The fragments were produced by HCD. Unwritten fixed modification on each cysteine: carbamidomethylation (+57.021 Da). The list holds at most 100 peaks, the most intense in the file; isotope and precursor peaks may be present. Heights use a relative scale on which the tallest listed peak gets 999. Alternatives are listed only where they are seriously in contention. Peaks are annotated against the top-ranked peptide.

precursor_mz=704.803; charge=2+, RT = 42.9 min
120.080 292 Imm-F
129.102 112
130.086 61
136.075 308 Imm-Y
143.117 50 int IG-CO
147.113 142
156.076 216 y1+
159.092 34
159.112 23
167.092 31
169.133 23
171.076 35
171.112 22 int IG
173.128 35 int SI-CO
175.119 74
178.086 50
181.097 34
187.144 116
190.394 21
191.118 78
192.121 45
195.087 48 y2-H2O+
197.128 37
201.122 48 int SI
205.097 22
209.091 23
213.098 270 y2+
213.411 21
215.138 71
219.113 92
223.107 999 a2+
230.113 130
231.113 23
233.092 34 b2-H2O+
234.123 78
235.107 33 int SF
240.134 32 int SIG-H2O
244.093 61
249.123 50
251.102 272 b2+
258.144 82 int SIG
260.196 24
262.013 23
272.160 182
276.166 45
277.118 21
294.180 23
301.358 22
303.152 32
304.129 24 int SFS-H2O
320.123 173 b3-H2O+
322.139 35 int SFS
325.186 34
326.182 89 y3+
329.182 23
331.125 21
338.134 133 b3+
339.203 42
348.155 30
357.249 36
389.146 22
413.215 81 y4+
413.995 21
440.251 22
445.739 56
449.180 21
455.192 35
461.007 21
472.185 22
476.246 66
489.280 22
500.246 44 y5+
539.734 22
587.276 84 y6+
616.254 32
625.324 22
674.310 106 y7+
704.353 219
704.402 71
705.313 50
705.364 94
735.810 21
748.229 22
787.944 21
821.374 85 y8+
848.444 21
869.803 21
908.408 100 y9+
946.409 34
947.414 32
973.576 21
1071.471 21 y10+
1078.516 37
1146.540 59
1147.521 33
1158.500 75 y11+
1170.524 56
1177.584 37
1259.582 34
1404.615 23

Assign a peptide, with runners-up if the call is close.
  SYSYSFSSSSIGH	very strong

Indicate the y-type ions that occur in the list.
y1, y2, y3, y4, y5, y6, y7, y8, y9, y10 and y11.